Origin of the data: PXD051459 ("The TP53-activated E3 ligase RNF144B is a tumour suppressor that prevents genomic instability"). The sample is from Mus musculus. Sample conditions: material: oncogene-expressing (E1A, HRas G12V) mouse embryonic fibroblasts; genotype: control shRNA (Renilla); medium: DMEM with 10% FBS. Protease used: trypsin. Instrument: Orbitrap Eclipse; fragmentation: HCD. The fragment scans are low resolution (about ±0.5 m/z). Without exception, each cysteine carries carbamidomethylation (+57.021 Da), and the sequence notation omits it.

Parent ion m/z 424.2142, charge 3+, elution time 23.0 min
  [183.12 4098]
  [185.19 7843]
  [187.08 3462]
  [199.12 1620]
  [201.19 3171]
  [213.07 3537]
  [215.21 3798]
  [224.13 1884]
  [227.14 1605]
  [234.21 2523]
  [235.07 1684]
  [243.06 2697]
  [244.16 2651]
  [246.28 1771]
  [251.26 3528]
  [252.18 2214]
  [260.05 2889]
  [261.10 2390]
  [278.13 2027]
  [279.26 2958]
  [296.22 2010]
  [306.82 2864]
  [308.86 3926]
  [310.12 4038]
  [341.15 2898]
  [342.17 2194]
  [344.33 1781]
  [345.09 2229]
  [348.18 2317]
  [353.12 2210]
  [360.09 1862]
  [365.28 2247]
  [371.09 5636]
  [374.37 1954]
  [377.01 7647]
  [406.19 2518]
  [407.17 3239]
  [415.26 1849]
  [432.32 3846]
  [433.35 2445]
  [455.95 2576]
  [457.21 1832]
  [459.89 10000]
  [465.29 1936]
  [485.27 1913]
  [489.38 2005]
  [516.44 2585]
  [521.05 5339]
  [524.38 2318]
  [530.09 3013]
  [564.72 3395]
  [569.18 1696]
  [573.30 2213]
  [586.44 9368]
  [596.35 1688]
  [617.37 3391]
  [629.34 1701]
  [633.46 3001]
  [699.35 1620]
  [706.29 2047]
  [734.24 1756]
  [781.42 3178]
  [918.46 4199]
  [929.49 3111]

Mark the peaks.
185.19 is a2, 213.07 is b2, 234.21 is y2, 371.09 is y3, 457.21 is b4, 465.29 is y8++, 485.27 is y4, 530.09 is y9++, 586.44 is y10++ or y5, 699.35 is y6, 929.49 is y8

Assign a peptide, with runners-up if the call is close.
VLEDDITNHSK (0.99)

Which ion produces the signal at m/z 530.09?
The identity of the m/z 530.09 peak is y9++: the last 9 residues (EDDITNHSK), charge 2+.